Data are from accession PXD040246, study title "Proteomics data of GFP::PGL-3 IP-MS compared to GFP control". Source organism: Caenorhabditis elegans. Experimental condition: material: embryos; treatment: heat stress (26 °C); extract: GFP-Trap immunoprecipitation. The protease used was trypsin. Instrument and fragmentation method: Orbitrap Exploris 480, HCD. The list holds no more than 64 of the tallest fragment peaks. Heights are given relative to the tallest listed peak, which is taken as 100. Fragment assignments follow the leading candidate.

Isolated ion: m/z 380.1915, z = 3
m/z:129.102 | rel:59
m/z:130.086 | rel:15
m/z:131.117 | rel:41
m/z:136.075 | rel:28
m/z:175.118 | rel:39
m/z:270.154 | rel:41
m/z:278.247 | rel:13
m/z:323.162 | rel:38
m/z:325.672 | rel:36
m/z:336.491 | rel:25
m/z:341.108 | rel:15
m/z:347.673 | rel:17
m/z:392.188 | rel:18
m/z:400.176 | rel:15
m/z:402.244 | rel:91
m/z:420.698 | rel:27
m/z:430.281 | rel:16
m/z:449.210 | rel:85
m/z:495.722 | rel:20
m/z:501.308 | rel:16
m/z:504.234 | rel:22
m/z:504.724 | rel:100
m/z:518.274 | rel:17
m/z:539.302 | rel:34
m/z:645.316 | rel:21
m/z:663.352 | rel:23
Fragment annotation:
m/z 175.12: y1
m/z 402.24: y4
m/z 539.30: y5
m/z 270.15: y5++
m/z 392.19: y7++
m/z 420.70: y8++
m/z 449.21: y9++
m/z 325.67: y6-H2O++
m/z 504.23: y10-H2O++
m/z 504.72: y10-NH3++
Top hit: LQGGDEHGGIR
Conf.: high
Elemental formula: C46H75N17O17
Precursor error: -0.0 ppm
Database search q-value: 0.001
From protein: Protein kinase domain-containing protein (scyl-1, Q23215)
Residues: 397-407
Observed mass: 1137.553 Da